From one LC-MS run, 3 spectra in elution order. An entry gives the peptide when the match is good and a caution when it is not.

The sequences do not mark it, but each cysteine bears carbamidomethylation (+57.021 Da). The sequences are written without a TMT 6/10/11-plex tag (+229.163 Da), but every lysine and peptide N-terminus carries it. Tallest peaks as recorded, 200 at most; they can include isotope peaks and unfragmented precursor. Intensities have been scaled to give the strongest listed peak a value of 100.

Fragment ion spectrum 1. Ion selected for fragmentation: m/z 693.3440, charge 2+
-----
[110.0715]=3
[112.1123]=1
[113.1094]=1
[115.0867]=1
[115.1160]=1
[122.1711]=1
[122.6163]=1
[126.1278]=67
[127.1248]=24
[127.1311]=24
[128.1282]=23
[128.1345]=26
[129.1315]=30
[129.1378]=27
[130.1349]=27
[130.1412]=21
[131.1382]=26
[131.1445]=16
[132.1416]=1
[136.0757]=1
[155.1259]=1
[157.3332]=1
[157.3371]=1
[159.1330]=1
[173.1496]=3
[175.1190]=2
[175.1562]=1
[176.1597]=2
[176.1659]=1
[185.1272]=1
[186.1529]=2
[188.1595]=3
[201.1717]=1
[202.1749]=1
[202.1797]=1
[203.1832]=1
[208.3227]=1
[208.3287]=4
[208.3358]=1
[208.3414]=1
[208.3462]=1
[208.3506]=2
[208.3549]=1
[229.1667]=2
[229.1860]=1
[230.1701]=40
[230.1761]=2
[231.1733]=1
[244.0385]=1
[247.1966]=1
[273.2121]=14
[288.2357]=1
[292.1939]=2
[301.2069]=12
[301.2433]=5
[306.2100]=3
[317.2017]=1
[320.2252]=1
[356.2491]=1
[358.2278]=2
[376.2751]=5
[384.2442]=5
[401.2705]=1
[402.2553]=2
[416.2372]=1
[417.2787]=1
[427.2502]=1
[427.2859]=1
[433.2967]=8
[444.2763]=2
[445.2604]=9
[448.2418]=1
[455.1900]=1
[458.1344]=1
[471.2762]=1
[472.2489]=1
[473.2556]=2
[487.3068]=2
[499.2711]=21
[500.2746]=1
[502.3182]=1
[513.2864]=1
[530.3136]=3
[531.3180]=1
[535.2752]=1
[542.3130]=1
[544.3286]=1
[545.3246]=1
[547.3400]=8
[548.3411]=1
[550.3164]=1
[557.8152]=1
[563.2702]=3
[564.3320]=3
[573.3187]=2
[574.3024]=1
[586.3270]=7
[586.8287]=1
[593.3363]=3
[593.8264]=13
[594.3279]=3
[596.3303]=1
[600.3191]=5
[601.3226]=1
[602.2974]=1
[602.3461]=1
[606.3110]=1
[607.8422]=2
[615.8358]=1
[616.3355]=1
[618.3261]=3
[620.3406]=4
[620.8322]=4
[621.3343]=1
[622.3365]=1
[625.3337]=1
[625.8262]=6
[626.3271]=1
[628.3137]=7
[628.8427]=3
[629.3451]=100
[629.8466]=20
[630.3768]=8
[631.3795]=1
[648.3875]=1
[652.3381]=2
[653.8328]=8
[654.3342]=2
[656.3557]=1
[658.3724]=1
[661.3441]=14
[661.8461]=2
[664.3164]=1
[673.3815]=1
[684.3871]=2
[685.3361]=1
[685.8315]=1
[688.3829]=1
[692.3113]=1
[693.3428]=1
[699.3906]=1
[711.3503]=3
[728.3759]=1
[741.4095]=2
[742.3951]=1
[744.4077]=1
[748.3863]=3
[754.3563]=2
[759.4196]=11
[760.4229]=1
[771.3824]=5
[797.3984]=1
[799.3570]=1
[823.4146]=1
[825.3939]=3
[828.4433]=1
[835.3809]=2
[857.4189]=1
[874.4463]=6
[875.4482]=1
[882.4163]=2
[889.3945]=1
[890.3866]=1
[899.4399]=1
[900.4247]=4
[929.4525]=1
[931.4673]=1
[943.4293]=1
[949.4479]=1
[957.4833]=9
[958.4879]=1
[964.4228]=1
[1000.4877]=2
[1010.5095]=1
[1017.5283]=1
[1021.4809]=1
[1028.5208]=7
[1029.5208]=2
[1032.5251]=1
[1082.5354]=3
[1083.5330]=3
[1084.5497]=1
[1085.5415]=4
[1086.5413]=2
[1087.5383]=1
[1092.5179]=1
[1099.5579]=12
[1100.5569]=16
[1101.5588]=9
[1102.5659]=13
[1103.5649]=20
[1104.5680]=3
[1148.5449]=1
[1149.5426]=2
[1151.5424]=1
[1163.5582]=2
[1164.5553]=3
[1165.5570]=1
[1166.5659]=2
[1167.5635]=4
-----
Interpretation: AM[Oxidation]DEM[Oxidation]NGK, probability 0.90
Residues the ladder does not order: E4-M5
Fragment ions: 126.1278: tag reporter, 127.1248: tag reporter, 127.1311: tag reporter, 128.1282: tag reporter, 128.1345: tag reporter, 129.1315: tag reporter, 129.1378: tag reporter, 130.1349: tag reporter, 130.1412: tag reporter, 131.1382: tag reporter, 131.1445: tag reporter, 132.1416: tag reporter 13C, 230.1701: intact tag, 231.1733: intact tag 13C, 273.2121: a1, 301.2069: b1, 376.2751: y1, 384.2442: b2-CH4SO, 433.2967: y2, 448.2418: b2, 499.2711: b3-CH4SO, 500.2746: b3-CH4SO 13C, 530.3136: y3-NH3, 531.3180: y3-NH3 13C, 535.2752: a3, 547.3400: y3, 548.3411: y3 13C, 563.2702: b3, 628.3137: b4-CH4SO, 630.3768: y4-CH4SO, 631.3795: y4-CH4SO 13C, 661.3441: p-CH4SO(2+), 661.8461: p-CH4SO(2+) 13C, 693.3428: p(2+), 759.4196: y5-CH4SO, 760.4229: y5-CH4SO 13C, 823.4146: y5, 874.4463: y6-CH4SO, 875.4482: y6-CH4SO 13C, 889.3945: b6-CH4SO, 1021.4809: y7-CH4SO

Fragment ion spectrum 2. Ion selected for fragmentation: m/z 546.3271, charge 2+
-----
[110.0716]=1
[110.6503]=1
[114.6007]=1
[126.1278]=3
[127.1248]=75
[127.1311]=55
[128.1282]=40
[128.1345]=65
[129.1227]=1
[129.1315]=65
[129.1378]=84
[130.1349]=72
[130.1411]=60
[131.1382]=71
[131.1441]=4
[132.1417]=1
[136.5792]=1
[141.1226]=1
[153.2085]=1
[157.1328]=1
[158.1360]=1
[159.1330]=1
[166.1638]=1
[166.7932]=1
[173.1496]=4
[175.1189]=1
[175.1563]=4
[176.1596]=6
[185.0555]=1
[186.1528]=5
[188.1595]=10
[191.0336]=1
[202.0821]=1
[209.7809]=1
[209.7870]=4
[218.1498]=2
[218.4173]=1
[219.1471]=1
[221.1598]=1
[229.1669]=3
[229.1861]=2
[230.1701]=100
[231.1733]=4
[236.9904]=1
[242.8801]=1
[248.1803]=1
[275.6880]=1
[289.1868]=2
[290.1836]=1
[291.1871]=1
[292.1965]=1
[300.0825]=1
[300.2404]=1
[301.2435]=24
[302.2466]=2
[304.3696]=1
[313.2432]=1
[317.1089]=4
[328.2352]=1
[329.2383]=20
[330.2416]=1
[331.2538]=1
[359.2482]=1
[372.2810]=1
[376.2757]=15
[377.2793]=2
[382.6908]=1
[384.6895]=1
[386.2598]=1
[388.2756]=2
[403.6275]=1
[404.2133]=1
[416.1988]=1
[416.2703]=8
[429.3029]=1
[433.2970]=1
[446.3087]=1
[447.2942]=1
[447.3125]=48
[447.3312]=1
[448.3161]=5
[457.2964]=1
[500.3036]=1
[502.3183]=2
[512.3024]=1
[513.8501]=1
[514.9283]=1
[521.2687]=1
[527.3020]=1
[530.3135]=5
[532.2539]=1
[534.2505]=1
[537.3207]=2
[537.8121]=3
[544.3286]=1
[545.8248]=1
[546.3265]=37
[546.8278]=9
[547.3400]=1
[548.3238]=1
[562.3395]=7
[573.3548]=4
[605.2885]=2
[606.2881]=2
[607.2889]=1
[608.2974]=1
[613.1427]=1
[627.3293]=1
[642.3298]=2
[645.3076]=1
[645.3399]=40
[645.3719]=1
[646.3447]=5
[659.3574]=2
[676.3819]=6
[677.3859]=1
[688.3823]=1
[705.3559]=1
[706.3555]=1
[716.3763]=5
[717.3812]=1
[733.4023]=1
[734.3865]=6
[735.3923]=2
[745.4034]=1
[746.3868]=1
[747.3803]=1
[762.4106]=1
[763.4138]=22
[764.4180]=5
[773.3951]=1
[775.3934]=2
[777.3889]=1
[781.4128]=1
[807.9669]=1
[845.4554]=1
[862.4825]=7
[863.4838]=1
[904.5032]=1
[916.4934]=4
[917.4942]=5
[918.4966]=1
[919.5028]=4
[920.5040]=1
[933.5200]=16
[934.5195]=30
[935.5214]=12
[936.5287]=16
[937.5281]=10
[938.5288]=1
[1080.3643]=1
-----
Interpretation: VSGGGEK, probability 0.80; else another sequence or form, probability 0.20
Fragment ions: 126.1278: tag reporter, 127.1248: tag reporter, 127.1311: tag reporter, 128.1282: tag reporter, 128.1345: tag reporter, 129.1315: tag reporter, 129.1378: tag reporter, 130.1349: tag reporter, 130.1411: tag reporter, 131.1382: tag reporter, 131.1441: tag reporter, 132.1417: tag reporter 13C, 202.0821: SGG internal, 230.1701: intact tag, 231.1733: intact tag 13C, 301.2435: a1, 302.2466: a1 13C, 329.2383: b1, 330.2416: b1 13C, 359.2482: y1-NH3, 376.2757: y1, 377.2793: y1 13C, 388.2756: a2, 416.2703: b2, 502.3183: a4, 512.3024: b4-H2O, 530.3135: b4, 537.3207: p-H2O(2+), 537.8121: p-NH3(2+), 544.3286: y3-H2O, 546.3265: p(2+), 546.8278: p(2+) 13C, 562.3395: y3, 659.3574: y5-NH3, 676.3819: y5, 677.3859: y5 13C, 688.3823: a6, 716.3763: b6, 717.3812: b6 13C, 745.4034: y6-H2O, 746.3868: y6-NH3, 763.4138: y6, 764.4180: y6 13C

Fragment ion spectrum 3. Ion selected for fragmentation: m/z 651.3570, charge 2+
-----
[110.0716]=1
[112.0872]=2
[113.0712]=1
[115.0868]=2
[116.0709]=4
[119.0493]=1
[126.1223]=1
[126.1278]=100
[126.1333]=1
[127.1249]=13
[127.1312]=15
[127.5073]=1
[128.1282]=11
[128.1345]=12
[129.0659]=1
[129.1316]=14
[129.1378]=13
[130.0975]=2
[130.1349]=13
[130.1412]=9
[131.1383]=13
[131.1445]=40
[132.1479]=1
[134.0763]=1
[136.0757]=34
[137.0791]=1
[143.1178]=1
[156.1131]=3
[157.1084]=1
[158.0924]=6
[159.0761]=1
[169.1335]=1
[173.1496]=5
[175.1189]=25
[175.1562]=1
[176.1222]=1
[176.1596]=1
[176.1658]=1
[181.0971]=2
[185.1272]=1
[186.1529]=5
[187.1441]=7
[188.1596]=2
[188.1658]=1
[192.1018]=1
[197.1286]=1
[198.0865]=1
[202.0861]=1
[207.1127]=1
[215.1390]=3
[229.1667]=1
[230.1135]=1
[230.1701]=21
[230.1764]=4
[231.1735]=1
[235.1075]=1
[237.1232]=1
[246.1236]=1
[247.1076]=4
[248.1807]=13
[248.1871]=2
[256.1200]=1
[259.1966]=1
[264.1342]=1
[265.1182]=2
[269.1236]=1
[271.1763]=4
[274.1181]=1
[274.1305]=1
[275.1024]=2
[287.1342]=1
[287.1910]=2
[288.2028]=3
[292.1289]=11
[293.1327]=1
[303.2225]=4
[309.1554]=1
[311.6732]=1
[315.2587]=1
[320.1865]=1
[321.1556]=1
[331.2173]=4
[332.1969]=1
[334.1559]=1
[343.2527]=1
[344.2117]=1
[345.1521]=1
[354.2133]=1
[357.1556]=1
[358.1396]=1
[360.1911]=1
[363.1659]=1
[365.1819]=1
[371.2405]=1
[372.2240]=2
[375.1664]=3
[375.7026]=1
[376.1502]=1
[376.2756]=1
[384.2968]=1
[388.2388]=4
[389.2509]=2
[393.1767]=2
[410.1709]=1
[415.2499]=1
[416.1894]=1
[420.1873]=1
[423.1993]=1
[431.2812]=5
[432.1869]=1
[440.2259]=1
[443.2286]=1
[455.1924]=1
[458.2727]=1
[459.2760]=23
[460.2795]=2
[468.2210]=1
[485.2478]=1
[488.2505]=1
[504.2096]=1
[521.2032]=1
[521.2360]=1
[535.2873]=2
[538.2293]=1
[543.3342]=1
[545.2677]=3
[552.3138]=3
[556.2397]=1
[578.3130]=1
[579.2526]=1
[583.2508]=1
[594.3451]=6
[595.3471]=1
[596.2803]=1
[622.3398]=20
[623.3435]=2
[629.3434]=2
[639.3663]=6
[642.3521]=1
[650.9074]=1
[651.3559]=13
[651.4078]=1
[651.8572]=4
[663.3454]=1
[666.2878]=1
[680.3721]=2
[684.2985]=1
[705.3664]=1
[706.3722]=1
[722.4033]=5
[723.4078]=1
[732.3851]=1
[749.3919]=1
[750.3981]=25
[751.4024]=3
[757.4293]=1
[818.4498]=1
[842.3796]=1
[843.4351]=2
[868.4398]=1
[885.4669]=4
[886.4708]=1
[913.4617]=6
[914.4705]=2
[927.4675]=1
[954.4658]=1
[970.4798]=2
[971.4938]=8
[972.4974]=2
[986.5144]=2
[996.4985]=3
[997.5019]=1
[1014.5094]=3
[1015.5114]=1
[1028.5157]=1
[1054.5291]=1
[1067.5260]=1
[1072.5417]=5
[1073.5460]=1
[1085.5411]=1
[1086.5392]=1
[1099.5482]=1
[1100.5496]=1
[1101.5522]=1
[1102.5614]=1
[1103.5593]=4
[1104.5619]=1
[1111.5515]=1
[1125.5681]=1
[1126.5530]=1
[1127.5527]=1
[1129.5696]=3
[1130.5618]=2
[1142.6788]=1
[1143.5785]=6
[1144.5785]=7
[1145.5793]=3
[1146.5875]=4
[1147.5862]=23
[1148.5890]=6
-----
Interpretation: TGAYQYTIR, probability 0.99
Residues the ladder does not order: none
Fragment ions: 112.0872: immonium R-NH3, 126.1223: tag reporter, 126.1278: tag reporter, 126.1333: tag reporter, 127.1249: tag reporter, 127.1312: tag reporter, 128.1282: tag reporter, 128.1345: tag reporter, 129.0659: GA internal, 129.1316: tag reporter, 129.1378: tag reporter, 130.1349: tag reporter, 130.1412: tag reporter, 131.1383: tag reporter, 131.1445: tag reporter, 132.1479: tag reporter 13C, 136.0757: immonium Y, 137.0791: immonium Y 13C, 157.1084: y1-H2O, 158.0924: y1-NH3, 175.1189: y1, 176.1222: y1 13C, 187.1441: TI-CO internal, 197.1286: TI-H2O internal, 207.1127: AY-CO internal, 215.1390: TI internal, 230.1701: intact tag, 231.1735: intact tag 13C, 235.1075: AY internal, 237.1232: YT-CO internal, 247.1076: YT-H2O internal, 264.1342: YQ-CO internal, 265.1182: YT internal, 271.1763: y2-NH3, 288.2028: y2, 292.1289: YQ internal, 293.1327: YQ internal 13C, 303.2225: a1, 331.2173: b1, 363.1659: AYQ internal, 371.2405: y3-H2O, 372.2240: y3-NH3, 375.1664: QYT-H2O internal, 388.2388: b2, 389.2509: y3, 393.1767: QYT internal, 420.1873: GAYQ internal, 431.2812: a3, 455.1924: YQY internal, 459.2760: b3, 460.2795: b3 13C, 535.2873: y4-NH3, 552.3138: y4, 556.2397: YQYT internal, 594.3451: a4, 595.3471: a4 13C, 622.3398: b4, 623.3435: b4 13C, 642.3521: p-H2O(2+), 651.3559: p(2+), 651.8572: p(2+) 13C, 663.3454: y5-NH3, 680.3721: y5, 722.4033: a5, 723.4078: a5 13C, 732.3851: b5-H2O, 750.3981: b5, 751.4024: b5 13C, 843.4351: y6, 885.4669: a6, 886.4708: a6 13C, 913.4617: b6, 914.4705: b6 13C, 954.4658: y8-NH3, 971.4938: y8, 972.4974: y8 13C, 986.5144: a7, 996.4985: b7-H2O, 997.5019: b7-H2O 13C, 1014.5094: b7, 1015.5114: b7 13C

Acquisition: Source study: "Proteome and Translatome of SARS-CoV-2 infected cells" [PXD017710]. The sample was prepared from Homo sapiens. Human cells were infected with SARS-CoV-2 and their proteome and translatome were profiled at 2, 6, 10 and 24 hours after infection. Samples were multiplexed with TMT labelling, with a bridge channel of control sample, and the pooled multiplex was fractionated by high-pH reversed-phase chromatography. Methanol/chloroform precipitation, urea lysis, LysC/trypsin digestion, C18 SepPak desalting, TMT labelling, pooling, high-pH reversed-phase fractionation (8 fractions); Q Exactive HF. Sample details: run type: fraction series; material: cells; fraction: 3. The sample was digested using trypsin. MS instrument: Q Exactive HF | fragmentation: HCD.